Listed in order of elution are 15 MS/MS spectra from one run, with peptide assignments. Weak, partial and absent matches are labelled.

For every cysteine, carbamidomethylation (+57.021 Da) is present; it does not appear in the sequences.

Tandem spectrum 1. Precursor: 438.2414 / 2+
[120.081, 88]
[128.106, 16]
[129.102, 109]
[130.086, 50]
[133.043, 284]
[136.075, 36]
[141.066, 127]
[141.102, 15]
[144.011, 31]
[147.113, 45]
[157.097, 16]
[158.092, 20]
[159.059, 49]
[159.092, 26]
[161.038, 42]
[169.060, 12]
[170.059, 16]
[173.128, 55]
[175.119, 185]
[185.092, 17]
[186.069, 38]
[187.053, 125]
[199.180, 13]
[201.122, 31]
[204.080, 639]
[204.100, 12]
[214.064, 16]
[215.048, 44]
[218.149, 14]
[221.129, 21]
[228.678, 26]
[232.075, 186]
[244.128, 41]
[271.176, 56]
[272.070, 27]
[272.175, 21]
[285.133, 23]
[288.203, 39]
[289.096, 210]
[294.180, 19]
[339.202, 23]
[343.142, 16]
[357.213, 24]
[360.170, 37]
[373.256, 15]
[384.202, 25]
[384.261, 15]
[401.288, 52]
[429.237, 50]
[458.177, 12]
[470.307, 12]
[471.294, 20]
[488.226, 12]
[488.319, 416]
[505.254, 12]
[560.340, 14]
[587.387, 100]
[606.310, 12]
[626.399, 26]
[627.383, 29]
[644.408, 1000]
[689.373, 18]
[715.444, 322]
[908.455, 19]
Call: CAGVSLIR [99%]
Theoretical neutral mass: 874.4695 Da; Precursor mass error: -1.4 ppm; Bonds covered: 7 of 7; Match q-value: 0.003
Fragment matches: 129.102 = int. GV-CO | 133.043 = a1 | 157.097 = int. GV | 158.092 = y1-NH3 | 173.128 = int. SL-CO | 175.119 = y1 | 201.122 = int. SL | 204.080 = a2 | 214.064 = b2-H2O | 232.075 = b2 | 244.128 = int. GVS | 271.176 = y2-NH3 | 288.203 = y2 | 289.096 = b3 | 357.213 = int. GVSL | 384.261 = y3-NH3 | 401.288 = y3 | 429.237 = precursor-H2O(2+) | 470.307 = y4-H2O | 471.294 = y4-NH3 | 488.319 = y4 | 587.387 = y5 | 626.399 = y6-H2O | 627.383 = y6-NH3 | 644.408 = y6 | 715.444 = y7

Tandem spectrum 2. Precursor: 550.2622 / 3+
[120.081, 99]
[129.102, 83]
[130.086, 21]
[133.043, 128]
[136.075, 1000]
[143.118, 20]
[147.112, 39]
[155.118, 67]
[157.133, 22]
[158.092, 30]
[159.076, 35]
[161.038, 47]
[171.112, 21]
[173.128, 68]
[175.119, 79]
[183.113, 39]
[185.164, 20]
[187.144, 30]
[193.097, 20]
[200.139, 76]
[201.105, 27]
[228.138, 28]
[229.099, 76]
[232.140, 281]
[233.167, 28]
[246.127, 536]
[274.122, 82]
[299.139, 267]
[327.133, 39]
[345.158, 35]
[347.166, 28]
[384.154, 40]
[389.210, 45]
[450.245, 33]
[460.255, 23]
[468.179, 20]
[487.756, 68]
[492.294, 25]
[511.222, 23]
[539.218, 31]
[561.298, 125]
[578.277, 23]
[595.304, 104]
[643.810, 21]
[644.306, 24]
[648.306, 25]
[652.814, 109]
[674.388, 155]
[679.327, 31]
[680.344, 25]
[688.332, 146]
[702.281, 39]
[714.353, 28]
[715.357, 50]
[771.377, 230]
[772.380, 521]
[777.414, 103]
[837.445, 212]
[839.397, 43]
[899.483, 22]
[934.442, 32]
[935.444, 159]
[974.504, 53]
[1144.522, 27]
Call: CLAN[+0.9840]GGTHYITLDGR [99%]
Theoretical neutral mass: 1647.7675 Da; Precursor mass error: -1.7 ppm; Bonds covered: 11 of 14; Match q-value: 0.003
Fragment matches: 133.043 = a1 | 136.075 = immonium Y | 158.092 = y1-NH3 | 159.076 = int. GT | 175.119 = y1 | 232.140 = y2 | 246.127 = a2 | 274.122 = b2 | 345.158 = b3 | 347.166 = y3 | 460.255 = y4 | 487.756 = y8(2+) | 561.298 = y5 | 595.304 = y11(2+) | 643.810 = y12-H2O(2+) | 644.306 = y12-NH3(2+) | 652.814 = y12(2+) | 674.388 = y6 | 679.327 = y13-H2O(2+) | 688.332 = y13(2+) | 837.445 = y7 | 974.504 = y8

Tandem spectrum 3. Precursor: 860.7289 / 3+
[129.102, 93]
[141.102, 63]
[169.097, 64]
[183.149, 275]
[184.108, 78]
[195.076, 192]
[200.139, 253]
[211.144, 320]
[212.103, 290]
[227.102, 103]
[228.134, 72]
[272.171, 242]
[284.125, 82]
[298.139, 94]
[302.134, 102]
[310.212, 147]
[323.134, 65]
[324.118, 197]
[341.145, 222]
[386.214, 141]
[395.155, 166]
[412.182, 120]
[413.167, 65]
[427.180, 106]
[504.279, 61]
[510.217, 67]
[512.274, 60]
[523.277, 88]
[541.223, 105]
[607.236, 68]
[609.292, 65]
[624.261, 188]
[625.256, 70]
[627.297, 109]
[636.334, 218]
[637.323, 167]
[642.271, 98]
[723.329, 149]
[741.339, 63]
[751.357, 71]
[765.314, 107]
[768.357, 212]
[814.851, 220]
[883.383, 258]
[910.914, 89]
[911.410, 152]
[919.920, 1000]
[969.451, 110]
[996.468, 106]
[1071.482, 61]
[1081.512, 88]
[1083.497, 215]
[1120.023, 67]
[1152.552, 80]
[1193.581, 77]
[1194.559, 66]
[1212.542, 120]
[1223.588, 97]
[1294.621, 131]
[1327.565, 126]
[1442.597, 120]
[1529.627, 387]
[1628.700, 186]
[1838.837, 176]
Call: NPEAETVPIVSDDESIDMNHNPR with an M+1 precursor [99%]
Theoretical neutral mass: 2578.1606 Da; Bonds covered: 18 of 22; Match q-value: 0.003
Fragment matches: 183.149 = int. PI-CO | 184.108 = a2 | 195.076 = b2-NH3 | 211.144 = int. PI | 212.103 = b2 | 227.102 = int. PE | 272.171 = y2 | 284.125 = int. AET-H2O | 298.139 = int. PEA | 302.134 = int. AET | 310.212 = int. VPI | 323.134 = b3-H2O | 324.118 = b3-NH3 | 341.145 = b3 | 386.214 = y3 | 395.155 = b4-NH3 | 412.182 = b4 | 427.180 = int. PEAE | 512.274 = int. PIVSD | 523.277 = y4 | 541.223 = b5 | 624.261 = b6-H2O | 627.297 = int. PEAETV | 642.271 = b6 | 723.329 = b7-H2O | 741.339 = b7 | 765.314 = y13(2+) | 768.357 = y6 | 814.851 = y14(2+) | 883.383 = y7 | 910.914 = y16-H2O(2+) | 911.410 = y16-NH3(2+) | 919.920 = y16(2+) | 969.451 = y17(2+) | 996.468 = y8 | 1083.497 = y9 | 1120.023 = y20(2+) | 1212.542 = y10 | 1327.565 = y11 | 1442.597 = y12 | 1529.627 = y13 | 1628.700 = y14 | 1838.837 = y16

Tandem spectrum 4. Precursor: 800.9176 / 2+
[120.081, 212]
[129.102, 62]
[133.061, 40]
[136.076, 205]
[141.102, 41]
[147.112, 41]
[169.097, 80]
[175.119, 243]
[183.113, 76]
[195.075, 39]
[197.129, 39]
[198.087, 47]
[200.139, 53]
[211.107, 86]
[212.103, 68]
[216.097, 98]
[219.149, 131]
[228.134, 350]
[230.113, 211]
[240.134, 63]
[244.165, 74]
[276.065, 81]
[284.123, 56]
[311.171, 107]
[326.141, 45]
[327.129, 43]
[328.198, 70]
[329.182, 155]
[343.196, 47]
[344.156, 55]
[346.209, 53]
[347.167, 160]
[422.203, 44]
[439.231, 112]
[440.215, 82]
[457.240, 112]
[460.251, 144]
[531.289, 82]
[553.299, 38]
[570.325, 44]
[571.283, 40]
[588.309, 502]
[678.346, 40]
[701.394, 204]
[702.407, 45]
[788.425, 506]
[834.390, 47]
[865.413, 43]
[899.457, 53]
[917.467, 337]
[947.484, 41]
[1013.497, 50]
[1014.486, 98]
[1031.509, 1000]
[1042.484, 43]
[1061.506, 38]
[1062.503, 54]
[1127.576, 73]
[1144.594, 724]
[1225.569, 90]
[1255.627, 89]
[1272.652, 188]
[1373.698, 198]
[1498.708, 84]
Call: LNTQLNESIGALGN[+0.9840]R [98%]
Theoretical neutral mass: 1599.8216 Da; Precursor mass error: -0.6 ppm; Bonds covered: 12 of 14; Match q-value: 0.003
Fragment matches: 175.119 = y1 | 198.087 = int. NT-H2O | 200.139 = a2 | 211.107 = b2-NH3 | 212.103 = int. TQ-H2O | 216.097 = int. NT | 228.134 = b2 | 230.113 = int. TQ | 311.171 = b3-H2O | 329.182 = b3 | 343.196 = int. TQL | 344.156 = int. NTQ | 347.167 = y3 | 439.231 = b4-H2O | 440.215 = b4-NH3 | 457.240 = b4 | 460.251 = y4 | 531.289 = y5 | 553.299 = b5-NH3 | 570.325 = b5 | 571.283 = y6-NH3 | 588.309 = y6 | 678.346 = y13-H2O(2+) | 701.394 = y7 | 788.425 = y8 | 899.457 = y9-H2O | 917.467 = y9 | 1013.497 = y10-H2O | 1014.486 = y10-NH3 | 1031.509 = y10 | 1127.576 = y11-NH3 | 1144.594 = y11 | 1255.627 = y12-NH3 | 1272.652 = y12 | 1373.698 = y13

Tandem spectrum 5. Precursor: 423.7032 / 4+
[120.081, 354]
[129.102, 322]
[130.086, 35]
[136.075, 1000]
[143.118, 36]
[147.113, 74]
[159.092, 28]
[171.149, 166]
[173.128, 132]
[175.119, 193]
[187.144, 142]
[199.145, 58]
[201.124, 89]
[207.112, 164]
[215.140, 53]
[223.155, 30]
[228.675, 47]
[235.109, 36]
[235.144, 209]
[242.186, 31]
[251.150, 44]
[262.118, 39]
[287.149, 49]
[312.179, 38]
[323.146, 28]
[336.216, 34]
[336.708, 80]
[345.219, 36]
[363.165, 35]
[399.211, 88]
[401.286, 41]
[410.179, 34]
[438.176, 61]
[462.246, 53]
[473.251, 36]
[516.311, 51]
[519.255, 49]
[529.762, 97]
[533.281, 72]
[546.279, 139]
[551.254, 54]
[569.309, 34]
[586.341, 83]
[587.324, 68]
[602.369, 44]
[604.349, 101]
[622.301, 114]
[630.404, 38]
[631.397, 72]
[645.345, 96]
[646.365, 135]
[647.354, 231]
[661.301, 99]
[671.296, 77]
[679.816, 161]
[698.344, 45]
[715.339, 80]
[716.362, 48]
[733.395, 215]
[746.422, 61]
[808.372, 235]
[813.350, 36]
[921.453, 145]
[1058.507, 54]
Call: VYAN[+0.9840]GQHLFDFSHR [90%]
Theoretical neutral mass: 1690.7852 Da; Precursor mass error: -0.9 ppm; Bonds covered: 11 of 13
Fragment matches: 120.081 = immonium F | 136.075 = immonium Y | 175.119 = y1 | 207.112 = int. YA-CO | 223.155 = int. HL-CO | 235.109 = int. YA | 235.144 = a2 | 251.150 = int. HL | 312.179 = y2 | 323.146 = int. GQH | 399.211 = y3 | 438.176 = int. N[+0.9840]GQH | 529.762 = y8(2+) | 546.279 = y4 | 622.301 = y10(2+) | 661.301 = y5 | 671.296 = y11-NH3(2+) | 679.816 = y11(2+) | 715.339 = y12(2+) | 808.372 = y6 | 921.453 = y7 | 1058.507 = y8

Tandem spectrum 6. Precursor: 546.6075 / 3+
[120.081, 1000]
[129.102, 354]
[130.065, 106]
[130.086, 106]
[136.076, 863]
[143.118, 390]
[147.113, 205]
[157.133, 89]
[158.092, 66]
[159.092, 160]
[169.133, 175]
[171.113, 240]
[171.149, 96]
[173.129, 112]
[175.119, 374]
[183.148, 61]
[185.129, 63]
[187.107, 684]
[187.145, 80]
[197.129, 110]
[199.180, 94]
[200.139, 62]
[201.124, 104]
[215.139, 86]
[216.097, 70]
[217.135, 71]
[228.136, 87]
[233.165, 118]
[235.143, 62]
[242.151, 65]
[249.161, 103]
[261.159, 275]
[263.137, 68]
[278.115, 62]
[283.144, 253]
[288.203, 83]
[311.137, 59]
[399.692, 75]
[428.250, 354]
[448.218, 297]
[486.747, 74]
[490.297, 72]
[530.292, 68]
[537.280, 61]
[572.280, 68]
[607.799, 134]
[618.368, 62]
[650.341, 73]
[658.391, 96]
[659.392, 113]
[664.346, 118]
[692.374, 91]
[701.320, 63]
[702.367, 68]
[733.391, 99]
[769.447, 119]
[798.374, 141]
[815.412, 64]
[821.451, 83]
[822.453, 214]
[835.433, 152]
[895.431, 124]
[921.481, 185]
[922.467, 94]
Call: FYLAGNHE[+14.0157]QEFLR [70%]
Fragment matches: 120.081 = immonium F | 136.076 = immonium Y | 158.092 = y1-NH3 | 175.119 = y1 | 242.151 = int. LAG | 283.144 = a2 | 288.203 = y2 | 311.137 = b2 | 486.747 = y7(2+) | 572.280 = y9(2+) | 607.799 = y10(2+) | 664.346 = y11(2+) | 692.374 = y5 | 835.433 = y6

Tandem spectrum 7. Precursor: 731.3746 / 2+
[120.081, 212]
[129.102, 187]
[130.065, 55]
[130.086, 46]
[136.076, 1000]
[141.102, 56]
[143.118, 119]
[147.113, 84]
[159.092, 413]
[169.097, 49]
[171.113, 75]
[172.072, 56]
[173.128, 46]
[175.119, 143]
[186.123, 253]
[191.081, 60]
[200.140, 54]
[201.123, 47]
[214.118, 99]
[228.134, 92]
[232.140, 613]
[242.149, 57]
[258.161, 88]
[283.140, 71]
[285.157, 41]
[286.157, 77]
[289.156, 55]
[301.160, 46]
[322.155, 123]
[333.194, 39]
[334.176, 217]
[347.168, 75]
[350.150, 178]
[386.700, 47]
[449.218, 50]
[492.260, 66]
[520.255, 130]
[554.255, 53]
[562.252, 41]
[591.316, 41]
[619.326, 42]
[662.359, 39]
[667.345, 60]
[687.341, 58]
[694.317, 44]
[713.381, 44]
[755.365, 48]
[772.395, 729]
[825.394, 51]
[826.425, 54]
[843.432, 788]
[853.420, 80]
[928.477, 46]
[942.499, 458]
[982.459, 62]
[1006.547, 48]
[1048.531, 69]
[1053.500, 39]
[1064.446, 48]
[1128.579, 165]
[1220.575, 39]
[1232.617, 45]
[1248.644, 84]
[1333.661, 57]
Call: GLYWVAPLNTN[+0.9840]GR [99%]
Theoretical neutral mass: 1460.7412 Da; Precursor mass error: -4.5 ppm; Bonds covered: 9 of 12; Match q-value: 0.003
Fragment matches: 136.076 = immonium Y | 141.102 = int. AP-CO | 143.118 = a2 | 159.092 = immonium W | 169.097 = int. AP | 171.113 = b2 | 175.119 = y1 | 200.140 = int. LN-CO | 228.134 = int. LN | 232.140 = y2 | 258.161 = int. WV-CO | 286.157 = int. WV | 322.155 = int. YW-CO | 334.176 = b3 | 347.168 = y3 | 350.150 = int. YW | 386.700 = y7(2+) | 449.218 = int. YWV | 492.260 = a4 | 520.255 = b4 | 562.252 = y5 | 619.326 = b5 | 755.365 = y7-NH3 | 772.395 = y7 | 843.432 = y8 | 942.499 = y9 | 1128.579 = y10

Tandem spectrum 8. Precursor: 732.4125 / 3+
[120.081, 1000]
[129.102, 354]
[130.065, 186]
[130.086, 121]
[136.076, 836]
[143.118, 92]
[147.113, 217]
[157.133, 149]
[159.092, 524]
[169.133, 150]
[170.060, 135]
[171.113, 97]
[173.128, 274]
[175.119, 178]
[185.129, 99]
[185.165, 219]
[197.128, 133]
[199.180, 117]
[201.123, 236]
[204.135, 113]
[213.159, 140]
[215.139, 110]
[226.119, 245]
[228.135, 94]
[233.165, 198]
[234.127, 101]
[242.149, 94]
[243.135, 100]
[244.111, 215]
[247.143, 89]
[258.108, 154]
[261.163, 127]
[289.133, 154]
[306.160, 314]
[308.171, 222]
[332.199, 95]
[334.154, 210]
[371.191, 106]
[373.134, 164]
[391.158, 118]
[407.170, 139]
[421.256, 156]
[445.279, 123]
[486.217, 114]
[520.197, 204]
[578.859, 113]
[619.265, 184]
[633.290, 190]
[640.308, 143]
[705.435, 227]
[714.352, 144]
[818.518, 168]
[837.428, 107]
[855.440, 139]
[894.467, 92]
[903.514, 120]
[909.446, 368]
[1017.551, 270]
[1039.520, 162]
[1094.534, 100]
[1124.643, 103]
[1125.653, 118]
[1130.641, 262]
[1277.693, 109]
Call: GLHLPSYSPSPQLIFIIQGK [99%]
Theoretical neutral mass: 2194.2150 Da; Precursor mass error: +0.3 ppm; Bonds covered: 11 of 19; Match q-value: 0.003
Fragment matches: 120.081 = immonium F | 129.102 = y1-H2O | 130.086 = y1-NH3 | 136.076 = immonium Y | 143.118 = a2 | 147.113 = y1 | 171.113 = b2 | 204.135 = y2 | 308.171 = b3 | 332.199 = y3 | 421.256 = b4 | 445.279 = y4 | 578.859 = y10(2+) | 705.435 = y6 | 818.518 = y7 | 837.428 = b8-H2O | 855.440 = b8 | 1039.520 = b10

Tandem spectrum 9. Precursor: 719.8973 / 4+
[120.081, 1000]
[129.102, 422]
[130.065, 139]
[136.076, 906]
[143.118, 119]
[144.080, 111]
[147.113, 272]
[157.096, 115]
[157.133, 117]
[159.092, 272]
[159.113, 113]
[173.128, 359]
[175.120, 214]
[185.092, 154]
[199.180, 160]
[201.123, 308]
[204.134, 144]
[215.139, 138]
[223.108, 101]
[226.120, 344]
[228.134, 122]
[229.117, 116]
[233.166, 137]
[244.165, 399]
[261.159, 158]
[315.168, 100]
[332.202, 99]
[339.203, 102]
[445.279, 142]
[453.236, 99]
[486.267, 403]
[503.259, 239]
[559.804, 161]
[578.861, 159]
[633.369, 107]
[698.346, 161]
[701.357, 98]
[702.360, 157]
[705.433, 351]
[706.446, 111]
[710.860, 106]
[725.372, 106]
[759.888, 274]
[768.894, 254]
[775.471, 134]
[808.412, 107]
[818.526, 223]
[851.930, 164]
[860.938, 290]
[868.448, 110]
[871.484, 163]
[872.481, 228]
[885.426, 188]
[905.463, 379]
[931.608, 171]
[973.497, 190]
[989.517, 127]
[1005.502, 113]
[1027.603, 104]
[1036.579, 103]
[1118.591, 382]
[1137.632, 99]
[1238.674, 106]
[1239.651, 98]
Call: RTIDPN[+0.9840]GLHLPSFSPSPQLIFIIQGK [95%]
Theoretical neutral mass: 2875.5596 Da; Precursor mass error: +0.2 ppm; Bonds covered: 14 of 25; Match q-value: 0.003
Fragment matches: 120.081 = immonium F | 129.102 = y1-H2O | 147.113 = y1 | 157.096 = int. PS-CO | 185.092 = int. PS | 201.123 = int. ID-CO | 204.134 = y2 | 215.139 = int. TI | 226.120 = int. PQ | 229.117 = int. ID | 233.166 = int. IF-CO | 261.159 = int. IF | 315.168 = y3-NH3 | 339.203 = int. PQL | 445.279 = y4 | 486.267 = b4 | 503.259 = b9(2+) | 559.804 = b10(2+) | 578.861 = y10(2+) | 698.346 = b6 | 705.433 = y6 | 725.372 = b13(2+) | 759.888 = b14-H2O(2+) | 768.894 = b14(2+) | 808.412 = b15-H2O(2+) | 818.526 = y7 | 851.930 = b16-H2O(2+) | 860.938 = b16(2+) | 868.448 = b8 | 871.484 = y16-NH3(2+) | 931.608 = y8 | 973.497 = b18(2+) | 1005.502 = b9 | 1118.591 = b10

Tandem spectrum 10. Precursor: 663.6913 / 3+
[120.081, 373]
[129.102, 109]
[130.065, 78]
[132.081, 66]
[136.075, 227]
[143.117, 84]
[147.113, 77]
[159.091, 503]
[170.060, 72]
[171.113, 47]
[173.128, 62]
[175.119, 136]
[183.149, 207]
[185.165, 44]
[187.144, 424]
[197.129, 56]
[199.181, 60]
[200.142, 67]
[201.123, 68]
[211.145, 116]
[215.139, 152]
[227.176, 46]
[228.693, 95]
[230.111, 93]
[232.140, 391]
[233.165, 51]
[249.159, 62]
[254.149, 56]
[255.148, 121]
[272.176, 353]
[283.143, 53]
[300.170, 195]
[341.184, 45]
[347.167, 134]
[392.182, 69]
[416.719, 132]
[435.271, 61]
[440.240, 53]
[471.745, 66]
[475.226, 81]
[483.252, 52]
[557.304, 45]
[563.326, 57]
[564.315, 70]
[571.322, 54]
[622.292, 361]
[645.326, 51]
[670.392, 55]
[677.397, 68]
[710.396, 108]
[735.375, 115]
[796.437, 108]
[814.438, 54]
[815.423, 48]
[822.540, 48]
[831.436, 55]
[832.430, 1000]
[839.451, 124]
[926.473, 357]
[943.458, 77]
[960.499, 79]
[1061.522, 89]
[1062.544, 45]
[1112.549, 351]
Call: WLLSAVGSLTQPIFQN[+0.9840]GR with an M+1 precursor [60%]
Fragment matches: 120.081 = immonium F | 143.117 = int. AV-CO | 159.091 = immonium W | 171.113 = int. AV | 173.128 = int. LS-CO | 175.119 = y1 | 183.149 = int. PI-CO | 187.144 = int. LT-CO | 197.129 = int. LT-H2O | 199.181 = int. LL-CO | 201.123 = int. LS | 211.145 = int. PI | 215.139 = int. LT | 227.176 = int. LL | 230.111 = int. TQ | 232.140 = y2 | 272.176 = a2 | 300.170 = b2 | 347.167 = y3 | 416.719 = y7(2+) | 475.226 = y4 | 571.322 = b5 | 622.292 = y5 | 670.392 = b6 | 735.375 = y6 | 796.437 = b8-H2O | 814.438 = b8 | 832.430 = y7 | 943.458 = y8-NH3

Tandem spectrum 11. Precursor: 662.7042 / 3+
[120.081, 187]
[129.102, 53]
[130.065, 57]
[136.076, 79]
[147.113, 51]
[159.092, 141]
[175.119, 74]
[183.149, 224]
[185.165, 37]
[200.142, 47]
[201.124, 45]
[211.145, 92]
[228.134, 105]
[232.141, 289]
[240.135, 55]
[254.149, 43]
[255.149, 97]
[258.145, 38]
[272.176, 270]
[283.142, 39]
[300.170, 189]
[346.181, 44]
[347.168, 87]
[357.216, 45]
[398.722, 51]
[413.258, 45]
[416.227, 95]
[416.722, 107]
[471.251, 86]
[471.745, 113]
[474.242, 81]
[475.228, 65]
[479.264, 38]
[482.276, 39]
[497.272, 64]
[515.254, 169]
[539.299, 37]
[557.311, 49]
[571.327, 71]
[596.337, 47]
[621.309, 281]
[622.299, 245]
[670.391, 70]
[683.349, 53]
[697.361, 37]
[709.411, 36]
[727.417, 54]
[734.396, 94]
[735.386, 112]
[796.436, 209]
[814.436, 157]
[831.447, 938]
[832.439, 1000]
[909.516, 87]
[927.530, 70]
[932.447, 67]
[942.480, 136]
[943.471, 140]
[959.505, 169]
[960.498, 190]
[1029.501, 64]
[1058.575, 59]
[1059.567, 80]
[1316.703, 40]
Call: WLLSAVGSLVQPIFQNGR with an M+1 precursor [99%]
Theoretical neutral mass: 1984.0894 Da; Bonds covered: 14 of 17; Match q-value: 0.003
Fragment matches: 120.081 = immonium F | 159.092 = immonium W | 175.119 = y1 | 183.149 = int. PI-CO | 201.124 = int. LS | 211.145 = int. PI | 228.134 = int. VQ | 232.141 = y2 | 240.135 = int. SAV-H2O | 258.145 = int. SAV | 272.176 = a2 | 300.170 = b2 | 346.181 = y3 | 357.216 = int. VGSL | 413.258 = b3 | 416.227 = y7(2+) | 471.745 = y8-NH3(2+) | 474.242 = y4 | 482.276 = b4-H2O | 571.327 = b5 | 621.309 = y5 | 670.391 = b6 | 727.417 = b7 | 734.396 = y6 | 796.436 = b8-H2O | 831.447 = y7 | 909.516 = b9-H2O | 927.530 = b9 | 942.480 = y8-NH3 | 959.505 = y8 | 1058.575 = y9

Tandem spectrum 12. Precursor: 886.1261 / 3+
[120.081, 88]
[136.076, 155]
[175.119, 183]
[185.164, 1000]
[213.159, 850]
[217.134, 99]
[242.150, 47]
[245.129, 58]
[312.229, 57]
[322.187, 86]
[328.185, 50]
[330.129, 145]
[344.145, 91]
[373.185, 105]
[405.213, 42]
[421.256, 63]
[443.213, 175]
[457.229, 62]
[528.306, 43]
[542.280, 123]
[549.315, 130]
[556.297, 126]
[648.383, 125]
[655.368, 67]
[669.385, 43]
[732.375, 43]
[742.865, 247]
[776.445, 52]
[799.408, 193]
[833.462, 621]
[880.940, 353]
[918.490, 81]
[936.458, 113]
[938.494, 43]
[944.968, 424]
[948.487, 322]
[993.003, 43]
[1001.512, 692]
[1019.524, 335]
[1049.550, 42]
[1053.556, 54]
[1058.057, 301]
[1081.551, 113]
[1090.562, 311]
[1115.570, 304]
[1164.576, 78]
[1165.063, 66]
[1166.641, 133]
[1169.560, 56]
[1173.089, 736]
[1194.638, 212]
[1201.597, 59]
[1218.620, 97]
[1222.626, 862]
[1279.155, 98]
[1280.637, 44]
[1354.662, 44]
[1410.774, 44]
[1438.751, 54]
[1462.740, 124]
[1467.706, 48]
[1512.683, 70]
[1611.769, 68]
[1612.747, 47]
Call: none found

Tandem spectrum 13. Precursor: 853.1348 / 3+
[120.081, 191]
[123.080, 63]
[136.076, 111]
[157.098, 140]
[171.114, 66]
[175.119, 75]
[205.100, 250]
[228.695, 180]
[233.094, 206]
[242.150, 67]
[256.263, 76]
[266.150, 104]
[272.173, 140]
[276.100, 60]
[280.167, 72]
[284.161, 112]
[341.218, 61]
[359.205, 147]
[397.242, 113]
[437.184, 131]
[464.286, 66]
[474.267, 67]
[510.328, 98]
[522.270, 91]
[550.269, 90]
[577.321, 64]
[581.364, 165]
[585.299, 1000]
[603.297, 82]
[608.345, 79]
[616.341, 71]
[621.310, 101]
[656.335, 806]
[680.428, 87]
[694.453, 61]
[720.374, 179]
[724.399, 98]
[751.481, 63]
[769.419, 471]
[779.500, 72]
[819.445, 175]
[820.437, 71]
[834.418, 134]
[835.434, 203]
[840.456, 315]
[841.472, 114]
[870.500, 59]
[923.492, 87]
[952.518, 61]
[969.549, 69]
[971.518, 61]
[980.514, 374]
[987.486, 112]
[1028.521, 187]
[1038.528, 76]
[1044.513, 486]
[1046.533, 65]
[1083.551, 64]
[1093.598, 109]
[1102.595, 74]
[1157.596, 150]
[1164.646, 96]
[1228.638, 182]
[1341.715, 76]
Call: TMFGIAVVPSVLLALGM[+15.9949]AIAPESPR with an M+1 precursor [99%]
Theoretical neutral mass: 2555.3855 Da; Bonds covered: 19 of 24; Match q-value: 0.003
Fragment matches: 120.081 = immonium F | 171.114 = int. GI | 175.119 = y1 | 205.100 = a2 | 233.094 = b2 | 242.150 = int. GIA | 266.150 = int. VPS-H2O | 272.173 = y2 | 276.100 = int. GM[+15.9949]A | 284.161 = int. VPS | 341.218 = int. GIAV | 359.205 = y3 | 397.242 = int. PSVL | 437.184 = b4 | 510.328 = int. PSVLL | 522.270 = a5 | 550.269 = b5 | 581.364 = int. PSVLLA | 585.299 = y5 | 603.297 = b6-H2O | 621.310 = b6 | 656.335 = y6 | 720.374 = b7 | 769.419 = y7 | 819.445 = b8 | 840.456 = y8 | 923.492 = y9-CH4SO | 980.514 = y10-CH4SO | 987.486 = y9 | 1044.513 = y10 | 1093.598 = y11-CH4SO | 1102.595 = b11 | 1157.596 = y11 | 1228.638 = y12 | 1341.715 = y13

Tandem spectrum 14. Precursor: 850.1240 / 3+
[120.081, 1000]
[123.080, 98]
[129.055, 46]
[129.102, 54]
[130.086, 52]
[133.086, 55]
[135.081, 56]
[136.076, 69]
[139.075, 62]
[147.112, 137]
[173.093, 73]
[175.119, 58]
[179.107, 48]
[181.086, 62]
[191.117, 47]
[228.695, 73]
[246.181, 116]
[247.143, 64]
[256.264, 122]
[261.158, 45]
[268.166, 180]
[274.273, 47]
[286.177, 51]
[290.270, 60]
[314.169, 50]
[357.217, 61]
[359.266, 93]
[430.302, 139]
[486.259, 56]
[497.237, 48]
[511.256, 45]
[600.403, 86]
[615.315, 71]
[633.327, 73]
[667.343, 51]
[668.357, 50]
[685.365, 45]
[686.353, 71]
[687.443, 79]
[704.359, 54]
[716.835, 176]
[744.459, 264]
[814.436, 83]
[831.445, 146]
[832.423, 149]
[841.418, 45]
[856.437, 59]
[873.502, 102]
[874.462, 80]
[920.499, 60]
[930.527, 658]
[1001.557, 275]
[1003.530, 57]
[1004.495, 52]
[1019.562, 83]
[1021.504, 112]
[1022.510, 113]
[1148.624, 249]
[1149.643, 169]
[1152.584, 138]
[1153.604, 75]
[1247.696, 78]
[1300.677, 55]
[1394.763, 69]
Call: ATLAEFASTFIFVFAGEGSGLALVK with an M+2 precursor [99%]
Theoretical neutral mass: 2545.3468 Da; Bonds covered: 19 of 24
Fragment matches: 120.081 = immonium F | 129.102 = y1-H2O | 130.086 = y1-NH3 | 147.112 = y1 | 173.093 = b2 | 246.181 = y2 | 247.143 = int. FV | 261.158 = int. FI | 268.166 = b3-H2O | 286.177 = b3 | 314.169 = int. LAE | 357.217 = b4 | 359.266 = y3 | 430.302 = y4 | 486.259 = b5 | 600.403 = y6 | 615.315 = b6-H2O | 633.327 = b6 | 686.353 = b7-H2O | 687.443 = y7 | 704.359 = b7 | 744.459 = y8 | 873.502 = y9 | 930.527 = y10 | 1001.557 = y11 | 1021.504 = b10-H2O | 1022.510 = b10-H2O iso1 | 1148.624 = y12 | 1152.584 = b11 | 1247.696 = y13 | 1394.763 = y14

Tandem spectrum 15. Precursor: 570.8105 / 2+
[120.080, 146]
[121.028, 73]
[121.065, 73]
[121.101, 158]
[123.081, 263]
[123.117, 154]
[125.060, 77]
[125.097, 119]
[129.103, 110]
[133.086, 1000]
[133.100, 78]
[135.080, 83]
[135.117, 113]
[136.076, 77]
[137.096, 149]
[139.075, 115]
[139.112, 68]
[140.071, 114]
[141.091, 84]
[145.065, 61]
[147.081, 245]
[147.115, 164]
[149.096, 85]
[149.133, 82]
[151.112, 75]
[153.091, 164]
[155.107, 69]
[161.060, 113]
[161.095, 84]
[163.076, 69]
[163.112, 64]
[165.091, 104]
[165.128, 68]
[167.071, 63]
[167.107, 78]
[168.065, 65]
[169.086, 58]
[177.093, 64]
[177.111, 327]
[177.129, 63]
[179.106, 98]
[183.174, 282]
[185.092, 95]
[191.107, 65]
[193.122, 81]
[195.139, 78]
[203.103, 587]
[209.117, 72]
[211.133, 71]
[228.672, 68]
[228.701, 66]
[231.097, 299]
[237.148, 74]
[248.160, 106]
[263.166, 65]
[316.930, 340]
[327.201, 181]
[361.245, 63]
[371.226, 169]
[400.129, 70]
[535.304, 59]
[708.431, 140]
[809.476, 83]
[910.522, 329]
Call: TETTSFLITK [99%]
Theoretical neutral mass: 1139.6074 Da; Precursor mass error: -0.8 ppm; Bonds covered: 6 of 9; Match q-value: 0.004
Fragment matches: 120.080 = immonium F | 129.103 = y1-H2O | 147.115 = y1 | 203.103 = a2 | 231.097 = b2 | 248.160 = y2 | 361.245 = y3 | 708.431 = y6 | 809.476 = y7 | 910.522 = y8

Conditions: The peptides result from digestion with trypsin. Fragmentation: HCD; instrument: Q Exactive HF.